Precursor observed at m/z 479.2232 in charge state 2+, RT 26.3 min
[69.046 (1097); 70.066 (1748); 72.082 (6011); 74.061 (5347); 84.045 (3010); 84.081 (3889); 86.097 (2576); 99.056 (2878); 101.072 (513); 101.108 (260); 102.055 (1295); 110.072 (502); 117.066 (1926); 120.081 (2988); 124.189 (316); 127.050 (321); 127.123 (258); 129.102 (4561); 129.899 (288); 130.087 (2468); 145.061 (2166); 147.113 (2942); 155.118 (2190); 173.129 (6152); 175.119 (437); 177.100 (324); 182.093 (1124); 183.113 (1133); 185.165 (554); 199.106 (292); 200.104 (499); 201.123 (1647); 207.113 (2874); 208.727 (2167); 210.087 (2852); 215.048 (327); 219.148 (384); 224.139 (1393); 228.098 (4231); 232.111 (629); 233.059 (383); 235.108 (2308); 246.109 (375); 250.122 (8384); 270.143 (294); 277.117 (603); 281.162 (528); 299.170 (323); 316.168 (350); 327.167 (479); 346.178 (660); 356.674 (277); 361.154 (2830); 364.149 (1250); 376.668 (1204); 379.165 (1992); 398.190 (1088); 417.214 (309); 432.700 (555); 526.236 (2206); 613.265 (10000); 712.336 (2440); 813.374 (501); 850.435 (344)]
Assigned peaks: 72.082 -> Imm-V, 74.061 -> Imm-T, 84.045 -> Imm-E-H2O, 84.081 -> Imm-K-NH3, 101.108 -> Imm-K, 102.055 -> Imm-E, 117.066 -> a2, 120.081 -> Imm-F, 127.050 -> b2-H2O, 129.102 -> y1-H2O, 130.087 -> y1-NH3, 145.061 -> b2, 147.113 -> y1, 173.129 -> int(TV-CO), 183.113 -> int(TV-H2O), 201.123 -> int(TV), 207.113 -> int(SF-CO), 215.048 -> int(EC-H2O), 228.098 -> b3-H2O, 232.111 -> y2-H2O, 233.059 -> int(EC), 235.108 -> int(SF), 246.109 -> b3, 250.122 -> y2, 277.117 -> int(FE), 327.167 -> b4-H2O, 356.674 -> y6^2+, 361.154 -> y3-H2O, 364.149 -> int(SFE), 379.165 -> y3, 398.190 -> y7-H2O^2+, 526.236 -> y4, 613.265 -> y5, 712.336 -> y6, 813.374 -> y7
Plausible peptides:
1. GSTVSFECK (prob. 99%)
Elemental formula: C40H64N10O15S
Calculated monoisotopic mass: 956.4273 Da
Error: +4.7 ppm
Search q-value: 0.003
Protein match: Neuronal cell adhesion molecule (NRCAM, A0ABI7X4R3)
Protein positions: 560-568
Stretches of unproven order: G1-S2

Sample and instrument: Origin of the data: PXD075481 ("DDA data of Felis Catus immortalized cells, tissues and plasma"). The biological material was derived from Felis catus. Sample conditions: material: brain tissue; health: healthy. The digest was prepared with trypsin. The measurements used Q Exactive HF as the mass spectrometer and HCD for fragmentation.